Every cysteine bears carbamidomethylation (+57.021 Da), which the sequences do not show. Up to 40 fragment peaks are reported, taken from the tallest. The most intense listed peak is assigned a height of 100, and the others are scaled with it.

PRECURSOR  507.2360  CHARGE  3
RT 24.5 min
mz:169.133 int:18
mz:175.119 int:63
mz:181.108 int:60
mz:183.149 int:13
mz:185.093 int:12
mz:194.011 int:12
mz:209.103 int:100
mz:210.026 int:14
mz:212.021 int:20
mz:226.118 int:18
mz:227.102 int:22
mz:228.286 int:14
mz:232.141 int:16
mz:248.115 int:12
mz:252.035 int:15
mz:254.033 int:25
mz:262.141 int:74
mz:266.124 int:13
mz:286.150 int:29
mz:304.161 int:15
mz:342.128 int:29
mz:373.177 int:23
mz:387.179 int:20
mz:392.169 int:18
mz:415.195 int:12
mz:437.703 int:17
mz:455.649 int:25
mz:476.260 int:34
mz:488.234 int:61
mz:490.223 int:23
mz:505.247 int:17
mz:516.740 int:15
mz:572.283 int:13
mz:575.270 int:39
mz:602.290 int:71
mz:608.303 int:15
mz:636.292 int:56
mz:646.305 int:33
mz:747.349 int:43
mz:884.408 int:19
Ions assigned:
- 181.108: a2
- 185.093: internal SP
- 209.103: b2
- 226.118: internal AGP
- 227.102: internal PE
- 248.115: b3-H2O
- 262.141: y2
- 266.124: b3
- 342.128: internal PED
- 373.177: y3-H2O
- 387.179: b7²⁺
- 437.703: b8²⁺
- 476.260: b5
- 488.234: y4
- 516.740: b10²⁺
- 575.270: y5
- 636.292: b6
- 646.305: y6
- 747.349: y7
- 884.408: y8
Proposed peptide: HAGPLCHTASPEDK
Reliability: 99%
Modified residues: only the fixed ones | Theoretical neutral mass: 1518.6885 Da | Error: -1.5 ppm | Matched intensity: 61% | Protein: GMP synthase (glutamine-hydrolyzing) (A0A8R1WHW2) | Species: Bombyx mori | Measured neutral mass: 1518.686 Da

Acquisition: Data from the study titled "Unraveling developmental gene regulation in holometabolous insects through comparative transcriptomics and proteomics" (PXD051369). Sample source (organism): Bombyx mori. Sample details: material: whole animal; time: egg, freshly laid (white); stage: egg. Peptides were generated by digestion with trypsin. Acquisition: HCD on Orbitrap Exploris 480.